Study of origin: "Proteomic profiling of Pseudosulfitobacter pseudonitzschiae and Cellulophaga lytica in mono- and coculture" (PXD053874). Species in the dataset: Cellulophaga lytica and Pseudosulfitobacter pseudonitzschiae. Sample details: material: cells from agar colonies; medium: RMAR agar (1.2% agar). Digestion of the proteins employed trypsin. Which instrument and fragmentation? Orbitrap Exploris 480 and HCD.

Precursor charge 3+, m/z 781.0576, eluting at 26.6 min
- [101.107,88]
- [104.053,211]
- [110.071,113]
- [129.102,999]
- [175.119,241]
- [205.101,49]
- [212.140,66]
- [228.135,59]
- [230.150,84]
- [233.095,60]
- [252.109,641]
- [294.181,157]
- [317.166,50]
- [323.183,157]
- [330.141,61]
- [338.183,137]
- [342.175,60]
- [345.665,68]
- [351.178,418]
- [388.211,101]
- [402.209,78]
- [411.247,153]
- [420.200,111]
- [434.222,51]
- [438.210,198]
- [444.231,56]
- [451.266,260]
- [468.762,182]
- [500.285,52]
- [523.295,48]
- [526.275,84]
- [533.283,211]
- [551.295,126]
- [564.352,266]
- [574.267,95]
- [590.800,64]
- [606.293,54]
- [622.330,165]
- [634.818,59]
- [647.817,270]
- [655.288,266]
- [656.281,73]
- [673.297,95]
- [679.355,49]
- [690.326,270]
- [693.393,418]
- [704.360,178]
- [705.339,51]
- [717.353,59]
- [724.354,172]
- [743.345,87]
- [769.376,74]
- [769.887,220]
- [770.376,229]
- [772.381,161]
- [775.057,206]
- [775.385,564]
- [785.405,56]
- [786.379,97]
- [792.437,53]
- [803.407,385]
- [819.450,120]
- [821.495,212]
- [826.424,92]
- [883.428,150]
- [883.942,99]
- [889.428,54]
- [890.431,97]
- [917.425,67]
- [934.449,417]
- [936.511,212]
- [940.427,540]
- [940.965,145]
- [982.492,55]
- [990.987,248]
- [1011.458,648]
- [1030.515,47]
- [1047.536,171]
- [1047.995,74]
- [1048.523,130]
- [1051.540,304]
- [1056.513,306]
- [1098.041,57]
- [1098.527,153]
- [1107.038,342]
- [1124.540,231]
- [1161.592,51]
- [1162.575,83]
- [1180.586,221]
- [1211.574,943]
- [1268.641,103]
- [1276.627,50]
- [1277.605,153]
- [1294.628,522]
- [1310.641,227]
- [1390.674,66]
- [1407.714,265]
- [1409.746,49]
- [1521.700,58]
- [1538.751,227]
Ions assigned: 775.385: prec-17^3+; 1294.628: y10; 693.393: y5; 934.449: b8; 803.407: b7; 1107.038: y18^2+; 1056.513: y17^2+; 1051.540: y8; 690.326: b6; 647.817: y10^2+; 564.352: y4; 1407.714: y11; 451.266: y3; 990.987: y16^2+; 175.119: y1; 1538.751: y12; 1180.586: y9; 769.887: y12^2+; 821.495: y6; 936.511: y7; 104.053: immonium M; 775.057: prec-18^3+; 468.762: y7^2+; 704.360: y11^2+; 1047.536: b9; 411.247: y6^2+; 1277.605: y10-17; 1098.527: y18-17^2+; 338.183: y2; 786.379: b7-17; 673.297: b6-17; 826.424: y13^2+; 101.107: a1; 526.275: y8^2+; 230.150: b2; 1162.575: y9-18; 402.209: b7^2+; 1047.995: y17-17^2+; 345.665: b6^2+; 917.425: b8-17; 212.140: b2-18; 1390.674: y11-17; 590.800: y9^2+; 330.141: int TNN; 233.095: int TM; 342.175: int NNI; 228.135: int NI; 1098.041: y18-18^2+; 444.231: b4-18; 785.405: b7-18; 1276.627: y10-18; 205.101: int TM-28; 1030.515: b9-17
Call: KTMTNNIMINEDDKEILYR, near certain
PTMs: none | Formula: C99H165N27O34S2 | Calculated mass: 2340.1454 Da | Precursor error: +2.4 ppm | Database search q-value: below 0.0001 | Source protein: Response regulator receiver (Celly_2658, F0R9Y0) | Protein positions: 151-169 | Protein's organism: Cellulophaga lytica
Probably mixed in: GGHVSIAGIDGMYER (2+), giving 252.109: b3; 351.178: b4; 438.210: b5; 551.295: b6; 622.330: b7; 655.288: y5; 679.355: b8; 792.437: b9; 1011.458: y9; 1124.540: y10; 1211.574: y11; 1310.641: y12